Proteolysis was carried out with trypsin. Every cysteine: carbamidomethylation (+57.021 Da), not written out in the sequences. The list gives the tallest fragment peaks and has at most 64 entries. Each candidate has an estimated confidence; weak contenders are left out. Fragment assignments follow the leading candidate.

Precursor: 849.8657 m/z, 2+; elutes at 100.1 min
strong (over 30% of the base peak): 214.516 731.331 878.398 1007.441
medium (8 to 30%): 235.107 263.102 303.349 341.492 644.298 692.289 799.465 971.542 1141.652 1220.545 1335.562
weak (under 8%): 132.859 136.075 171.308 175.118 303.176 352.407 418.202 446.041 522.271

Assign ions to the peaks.
* 175.118 = y1
* 235.107 = a2
* 263.102 = b2
* 303.176 = y3
* 418.202 = y4
* 644.298 = y6
* 692.289 = b6
* 731.331 = y7
* 878.398 = y8
* 1007.441 = y9
* 1220.545 = y11

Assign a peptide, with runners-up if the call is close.
DFTDNVEFSPEDAGR
Confidence: very strong
Alternative assignments: none

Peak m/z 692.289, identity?
Assignment for m/z 692.289: b6, i.e. the first 6 residues (DFTDNV), charge 1+.